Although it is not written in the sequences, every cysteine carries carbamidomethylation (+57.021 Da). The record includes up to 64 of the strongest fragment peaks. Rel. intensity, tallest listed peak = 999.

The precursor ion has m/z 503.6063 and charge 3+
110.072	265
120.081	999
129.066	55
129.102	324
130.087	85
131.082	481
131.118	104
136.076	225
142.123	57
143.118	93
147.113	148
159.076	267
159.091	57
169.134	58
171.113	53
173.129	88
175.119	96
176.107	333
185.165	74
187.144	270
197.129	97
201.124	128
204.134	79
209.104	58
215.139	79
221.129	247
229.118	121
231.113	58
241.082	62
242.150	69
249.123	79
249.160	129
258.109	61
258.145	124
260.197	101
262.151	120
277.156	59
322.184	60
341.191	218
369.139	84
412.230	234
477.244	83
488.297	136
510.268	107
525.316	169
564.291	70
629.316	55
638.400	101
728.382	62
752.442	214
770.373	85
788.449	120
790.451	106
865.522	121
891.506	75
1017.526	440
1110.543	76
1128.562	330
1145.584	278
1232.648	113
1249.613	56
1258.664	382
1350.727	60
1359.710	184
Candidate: SAVEEQLNLIAHGK
Probability correct: 0.99
Modified residues: none
Formula: C65H109N19O22
Mass error: -1.6 ppm
Matched intensity: 29%
Bond coverage: 10 of 13
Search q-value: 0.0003
Stretches of unproven order: S1-A2, E4-Q6
What each peak is:
  110.072 immonium H
  129.102 y1-H2O
  130.087 y1-NH3
  131.082 a2
  147.113 y1
  159.076 b2
  204.134 y2
  258.145 b3
  341.191 y3
  412.230 y4
  525.316 y5
  638.400 y6
  752.442 y7
  865.522 y8
  1350.727 y12

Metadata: Sample from Nematostella vectensis. Eggs dejellied with cysteine; lysis in 8 M urea/ammonium bicarbonate, DTT/iodoacetamide, trypsin digestion, C18 StageTip desalting; nanoUHPLC 180-min gradient on 50 cm PepMap C18, Q Exactive Plus, data-dependent top-15 HCD. Protease for the digest: trypsin. These are deconvoluted peaks, so an ion of higher charge, the precursor included, can appear at its 1+ m/z.